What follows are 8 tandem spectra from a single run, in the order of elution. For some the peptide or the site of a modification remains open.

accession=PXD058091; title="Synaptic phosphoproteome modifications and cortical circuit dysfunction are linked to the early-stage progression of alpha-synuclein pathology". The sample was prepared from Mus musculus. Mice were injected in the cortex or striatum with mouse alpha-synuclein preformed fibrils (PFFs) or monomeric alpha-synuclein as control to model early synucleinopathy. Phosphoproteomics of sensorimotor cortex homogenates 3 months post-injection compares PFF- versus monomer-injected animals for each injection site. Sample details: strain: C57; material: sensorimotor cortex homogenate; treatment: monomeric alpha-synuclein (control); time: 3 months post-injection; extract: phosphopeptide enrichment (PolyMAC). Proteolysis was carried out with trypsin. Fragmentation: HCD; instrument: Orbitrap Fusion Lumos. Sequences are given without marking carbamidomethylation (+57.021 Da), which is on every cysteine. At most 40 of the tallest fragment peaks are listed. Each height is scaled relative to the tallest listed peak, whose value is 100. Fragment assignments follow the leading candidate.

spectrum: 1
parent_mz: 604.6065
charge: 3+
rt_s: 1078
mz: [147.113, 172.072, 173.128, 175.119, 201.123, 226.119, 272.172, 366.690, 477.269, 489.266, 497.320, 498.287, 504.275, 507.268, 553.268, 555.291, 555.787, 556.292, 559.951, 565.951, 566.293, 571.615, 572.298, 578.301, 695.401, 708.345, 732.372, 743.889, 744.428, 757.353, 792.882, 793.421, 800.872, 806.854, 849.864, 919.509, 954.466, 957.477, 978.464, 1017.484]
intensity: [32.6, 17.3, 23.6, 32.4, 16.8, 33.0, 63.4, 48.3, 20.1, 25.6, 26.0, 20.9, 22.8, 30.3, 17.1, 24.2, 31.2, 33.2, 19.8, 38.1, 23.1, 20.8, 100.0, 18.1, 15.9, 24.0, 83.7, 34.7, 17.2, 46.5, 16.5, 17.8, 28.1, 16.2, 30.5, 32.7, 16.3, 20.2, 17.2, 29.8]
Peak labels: 147.113 is y1+, 173.128 is a2+, 201.123 is b2+, 226.119 is int. PGA, 366.690 is y7++, 507.268 is y5+, 555.291 is b5-H2O+, 732.372 is y7+, 757.353 is b7-H3PO4+, 800.872 is y16-H3PO4++, 849.864 is y16++, 957.477 is y10+
Best match: LSSERDS[Phospho]PGAPQAGTMK - medium, 75% / LSS[Phospho]ERDSPGAPQAGTMK - very low, 15%
Positional isomers that this scan does not fully resolve.

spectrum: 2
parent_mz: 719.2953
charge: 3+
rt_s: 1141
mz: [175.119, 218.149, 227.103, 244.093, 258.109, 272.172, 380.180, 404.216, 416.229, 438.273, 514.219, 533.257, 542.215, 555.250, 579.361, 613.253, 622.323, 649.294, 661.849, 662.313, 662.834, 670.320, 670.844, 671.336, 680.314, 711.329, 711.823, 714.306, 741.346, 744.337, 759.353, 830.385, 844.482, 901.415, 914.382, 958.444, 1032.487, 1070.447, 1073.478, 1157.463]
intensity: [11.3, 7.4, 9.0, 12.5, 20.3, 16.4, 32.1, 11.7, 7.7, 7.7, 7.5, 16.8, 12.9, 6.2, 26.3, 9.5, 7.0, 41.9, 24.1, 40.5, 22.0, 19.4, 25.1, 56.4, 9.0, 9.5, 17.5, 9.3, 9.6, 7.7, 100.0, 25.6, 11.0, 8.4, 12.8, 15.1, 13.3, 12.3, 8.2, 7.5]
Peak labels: 218.149 is y2+, 244.093 is int. ADG, 258.109 is b3+, 380.180 is y7++, 404.216 is y4+, 533.257 is y5+, 741.346 is y7-H2O+, 759.353 is y7+, 830.385 is y8+, 901.415 is y9+, 914.382 is y19++, 958.444 is y10+, 1073.478 is y11+, 1157.463 is b14-H3PO4+
Best match: AGEAS[Phospho]AESTGAADGAAPEEGEAK - very low, 35% / AGEASAES[Phospho]TGAADGAAPEEGEAK - very low, 35% / AGEASAEST[Phospho]GAADGAAPEEGEAK - very low, 15%
Positional isomers that this scan does not fully resolve.

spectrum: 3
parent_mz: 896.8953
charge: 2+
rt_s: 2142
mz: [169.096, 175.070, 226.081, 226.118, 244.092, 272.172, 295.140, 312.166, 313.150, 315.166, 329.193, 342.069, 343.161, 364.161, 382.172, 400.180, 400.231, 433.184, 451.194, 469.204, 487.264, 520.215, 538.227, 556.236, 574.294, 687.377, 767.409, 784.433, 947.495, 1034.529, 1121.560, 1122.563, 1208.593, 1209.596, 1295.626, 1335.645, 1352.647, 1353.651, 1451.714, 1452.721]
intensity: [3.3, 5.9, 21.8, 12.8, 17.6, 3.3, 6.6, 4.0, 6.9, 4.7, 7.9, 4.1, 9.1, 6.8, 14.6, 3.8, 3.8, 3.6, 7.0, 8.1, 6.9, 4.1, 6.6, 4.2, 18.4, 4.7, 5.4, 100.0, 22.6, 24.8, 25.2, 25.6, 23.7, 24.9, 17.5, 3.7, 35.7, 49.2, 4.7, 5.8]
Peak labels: 175.070 is b2+, 226.118 is int. AGP, 244.092 is b3-H3PO4+, 272.172 is y2+, 312.166 is y3-NH3+, 313.150 is int. SAGP, 329.193 is y3+, 342.069 is b3+, 343.161 is b4-H3PO4+, 400.180 is b5-H3PO4+, 400.231 is y4+, 487.264 is y5+, 574.294 is y6+, 687.377 is y7+, 767.409 is y8-NH3+, 784.433 is y8+, 947.495 is y9+, 1034.529 is y10+, 1121.560 is y11+, 1122.563 is y11+ M+1, 1208.593 is y12+, 1209.596 is y12+ M+1, 1295.626 is y13+, 1352.647 is y14+, 1353.651 is y14+ M+1, 1451.714 is y15+, 1452.721 is y15+ M+1
Best match: SSS[Phospho]VGSSSSYPISSAGPR - medium, 75% / S[Phospho]SSVGSSSSYPISSAGPR - very low, 10% / SS[Phospho]SVGSSSSYPISSAGPR - very low, 10%
Positional isomers that this scan does not fully resolve.

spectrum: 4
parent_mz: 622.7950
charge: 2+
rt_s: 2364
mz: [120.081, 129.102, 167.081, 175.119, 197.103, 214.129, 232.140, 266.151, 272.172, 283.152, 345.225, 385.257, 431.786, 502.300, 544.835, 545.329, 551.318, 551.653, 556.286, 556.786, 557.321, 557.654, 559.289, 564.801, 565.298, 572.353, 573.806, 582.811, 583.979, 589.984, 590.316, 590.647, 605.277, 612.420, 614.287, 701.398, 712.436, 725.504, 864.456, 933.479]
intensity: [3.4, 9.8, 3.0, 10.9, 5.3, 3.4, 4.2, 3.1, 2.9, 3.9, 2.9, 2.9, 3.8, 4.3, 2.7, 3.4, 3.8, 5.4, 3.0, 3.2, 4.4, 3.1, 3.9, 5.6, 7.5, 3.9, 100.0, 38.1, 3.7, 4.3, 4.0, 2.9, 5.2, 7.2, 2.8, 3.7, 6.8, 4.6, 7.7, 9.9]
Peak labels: 175.119 is y1+, 197.103 is b2-NH3+, 214.129 is b2+, 232.140 is y2+, 283.152 is b3-H3PO4+, 345.225 is y3+, 572.353 is y5+, 573.806 is precursor-H3PO4++, 614.287 is precursor-NH3++, 701.398 is y6+, 864.456 is y7+, 933.479 is y8-H3PO4+
Best match: GRS[Phospho]YENLLGR - high, 99%
Formula: C49H82N17O19P | Monoisotopic mass: 1243.5711 Da | Bonds covered: 7 of 9

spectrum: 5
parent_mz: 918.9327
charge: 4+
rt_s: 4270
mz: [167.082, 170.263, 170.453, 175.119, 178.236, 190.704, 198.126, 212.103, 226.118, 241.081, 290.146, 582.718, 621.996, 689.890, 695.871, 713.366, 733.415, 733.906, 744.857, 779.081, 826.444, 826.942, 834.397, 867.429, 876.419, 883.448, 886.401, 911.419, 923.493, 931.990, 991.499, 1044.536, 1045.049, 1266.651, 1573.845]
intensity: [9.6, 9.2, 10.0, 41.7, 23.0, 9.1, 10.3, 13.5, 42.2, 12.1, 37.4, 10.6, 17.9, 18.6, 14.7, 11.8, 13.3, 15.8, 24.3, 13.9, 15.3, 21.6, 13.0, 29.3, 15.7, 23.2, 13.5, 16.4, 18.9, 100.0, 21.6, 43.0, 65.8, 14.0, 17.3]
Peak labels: 175.119 is y1+, 290.146 is y2+, 689.890 is y12++, 733.415 is y13++, 826.444 is y15++, 826.942 is y15++ M+1, 883.448 is y16++, 923.493 is y17-NH3++, 931.990 is y17++, 1044.536 is y19++
Best match: TAST[Phospho]PT[Phospho]PPQTGGSLEPQPNGESPQVAVIIRPDDR - very low, 15% / TAST[Phospho]PTPPQTGGS[Phospho]LEPQPNGESPQVAVIIRPDDR - very low, 5% / TASTPT[Phospho]PPQTGGS[Phospho]LEPQPNGESPQVAVIIRPDDR - very low, 5% / TAS[Phospho]T[Phospho]PTPPQTGGSLEPQPNGESPQVAVIIRPDDR - very low, 5%
Positional isomers that this scan does not fully resolve.

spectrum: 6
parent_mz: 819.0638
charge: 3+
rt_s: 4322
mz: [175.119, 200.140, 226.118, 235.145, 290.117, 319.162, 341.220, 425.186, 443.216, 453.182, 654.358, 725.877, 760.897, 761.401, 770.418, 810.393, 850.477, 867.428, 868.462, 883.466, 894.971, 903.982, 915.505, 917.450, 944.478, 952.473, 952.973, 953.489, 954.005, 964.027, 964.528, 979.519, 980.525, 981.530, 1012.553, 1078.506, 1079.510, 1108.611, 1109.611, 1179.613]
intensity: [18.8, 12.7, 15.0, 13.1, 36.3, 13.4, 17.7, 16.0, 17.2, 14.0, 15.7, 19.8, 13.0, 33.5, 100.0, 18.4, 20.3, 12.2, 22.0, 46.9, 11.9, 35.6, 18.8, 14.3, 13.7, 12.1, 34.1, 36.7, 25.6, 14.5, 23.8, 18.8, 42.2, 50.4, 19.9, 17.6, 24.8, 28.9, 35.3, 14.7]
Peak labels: 175.119 is y1+, 290.117 is b3+, 425.186 is a4+, 443.216 is y3+, 453.182 is b4+, 760.897 is y14-H3PO4++, 883.466 is y7+, 952.473 is y17++, 1108.611 is y9+, 1109.611 is y9+ M+1
Best match: TGMYVATLAGSQS[Phospho]PKPLMVHMR - medium, 80% / TGMYVATLAGS[Phospho]QSPKPLMVHMR - very low, 10%
Positional isomers that this scan does not fully resolve.

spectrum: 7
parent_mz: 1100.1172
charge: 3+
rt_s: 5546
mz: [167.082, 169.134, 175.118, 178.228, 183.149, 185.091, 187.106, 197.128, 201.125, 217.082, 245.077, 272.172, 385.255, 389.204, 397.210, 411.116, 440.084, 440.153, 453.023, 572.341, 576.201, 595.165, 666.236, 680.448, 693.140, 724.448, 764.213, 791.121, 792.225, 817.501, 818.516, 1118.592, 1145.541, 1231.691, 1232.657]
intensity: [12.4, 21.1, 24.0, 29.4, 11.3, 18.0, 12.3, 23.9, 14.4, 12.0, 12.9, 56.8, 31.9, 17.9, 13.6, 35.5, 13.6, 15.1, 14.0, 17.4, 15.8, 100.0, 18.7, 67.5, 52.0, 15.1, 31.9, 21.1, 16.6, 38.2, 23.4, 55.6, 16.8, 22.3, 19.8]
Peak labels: 169.134 is int. PV-CO, 175.118 is y1+, 197.128 is int. PV, 217.082 is int. DT, 245.077 is int. ED, 272.172 is y2+, 385.255 is y3+, 411.116 is b4-H3PO4+, 680.448 is y6+, 693.140 is b6-H3PO4+, 791.121 is b6+, 817.501 is y7+, 1118.592 is y10+, 1231.691 is y11+
Best match: [Gln->pyro-Glu]-QDS[Phospho]DS[Phospho]DVVDVEDTEQDFIGEDHPVVIPR - medium, 80% / [Gln->pyro-Glu]-QDS[Phospho]DSDVVDVEDT[Phospho]EQDFIGEDHPVVIPR - very low, 10%
Positional isomers that this scan does not fully resolve.

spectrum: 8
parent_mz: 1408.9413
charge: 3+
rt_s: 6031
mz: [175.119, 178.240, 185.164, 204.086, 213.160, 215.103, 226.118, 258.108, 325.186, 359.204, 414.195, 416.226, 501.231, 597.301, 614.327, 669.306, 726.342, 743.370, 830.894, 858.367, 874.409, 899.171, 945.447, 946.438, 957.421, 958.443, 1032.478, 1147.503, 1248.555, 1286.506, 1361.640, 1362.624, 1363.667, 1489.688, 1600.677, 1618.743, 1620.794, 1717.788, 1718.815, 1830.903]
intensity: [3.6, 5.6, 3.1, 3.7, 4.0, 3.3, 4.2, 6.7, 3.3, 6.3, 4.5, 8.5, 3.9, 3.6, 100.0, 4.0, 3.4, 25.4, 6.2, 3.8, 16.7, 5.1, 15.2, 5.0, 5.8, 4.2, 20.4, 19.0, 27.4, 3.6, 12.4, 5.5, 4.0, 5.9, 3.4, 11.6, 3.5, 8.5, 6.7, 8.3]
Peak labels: 175.119 is y1+, 185.164 is int. VL-CO, 213.160 is int. VL, 215.103 is b2+, 226.118 is int. GPA, 258.108 is int. EQ, 325.186 is int. GPAV, 359.204 is y3+, 414.195 is b5+, 416.226 is y4+, 501.231 is b6+, 597.301 is y6-NH3+, 614.327 is y6+, 669.306 is b7-H2O+, 726.342 is y7-NH3+, 743.370 is y7+, 858.367 is b9+, 874.409 is y8+, 945.447 is y9+, 1032.478 is y10+, 1147.503 is y11+, 1248.555 is y12+, 1361.640 is y13+, 1489.688 is y14+, 1618.743 is y15+, 1830.903 is y17+
Best match: DVAGASWGNVS[Phospho]GEEEEEEDGPAVLVEQLTDSAMEPTGPSR - fairly high, 90%
Formula: C172H267N46O74PS | Monoisotopic mass: 4223.8002 Da | Bonds covered: 18 of 39